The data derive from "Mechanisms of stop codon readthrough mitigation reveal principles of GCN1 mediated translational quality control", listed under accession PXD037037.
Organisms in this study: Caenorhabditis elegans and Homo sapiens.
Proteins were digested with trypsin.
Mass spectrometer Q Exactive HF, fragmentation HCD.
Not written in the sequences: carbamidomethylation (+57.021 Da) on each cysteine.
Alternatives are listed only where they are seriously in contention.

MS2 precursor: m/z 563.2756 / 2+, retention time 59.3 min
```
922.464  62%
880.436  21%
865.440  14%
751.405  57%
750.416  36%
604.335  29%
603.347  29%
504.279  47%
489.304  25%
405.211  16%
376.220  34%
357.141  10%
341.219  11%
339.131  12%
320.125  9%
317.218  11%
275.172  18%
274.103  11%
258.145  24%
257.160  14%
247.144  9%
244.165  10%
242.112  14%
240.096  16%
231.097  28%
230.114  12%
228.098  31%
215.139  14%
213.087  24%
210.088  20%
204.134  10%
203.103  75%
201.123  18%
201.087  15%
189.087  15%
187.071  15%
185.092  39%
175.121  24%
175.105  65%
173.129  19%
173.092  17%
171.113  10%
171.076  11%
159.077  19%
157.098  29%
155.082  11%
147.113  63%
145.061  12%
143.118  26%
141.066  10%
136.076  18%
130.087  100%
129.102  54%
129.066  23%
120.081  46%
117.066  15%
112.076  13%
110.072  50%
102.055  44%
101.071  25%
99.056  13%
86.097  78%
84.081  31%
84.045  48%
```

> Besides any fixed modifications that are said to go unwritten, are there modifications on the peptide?
No, none to report.

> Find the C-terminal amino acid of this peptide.
Lysine (K)

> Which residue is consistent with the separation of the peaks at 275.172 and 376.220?
Observed 101.048, residue mass 101.048, matched to threonine (T).

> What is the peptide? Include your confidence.
* GSTEFDLTQK 0.99

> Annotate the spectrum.
* 130.087 = y1-NH3
* 86.097 = L/I immonium
* 147.113 = y1
* 751.405 = y6
* 129.102 = y1-H2O
* 84.045 = E-H2O immonium
* 120.081 = F immonium
* 102.055 = E immonium
* 376.220 = y3
* 84.081 = K-NH3 immonium
* 228.098 = b3-H2O
* 604.335 = y5
* 101.071 = Q immonium
* 489.304 = y4
* 258.145 = y2-NH3
* 880.436 = y7
* 275.172 = y2
* 117.066 = a2
* 257.160 = y2-H2O
* 145.061 = b2
* 357.141 = b4-H2O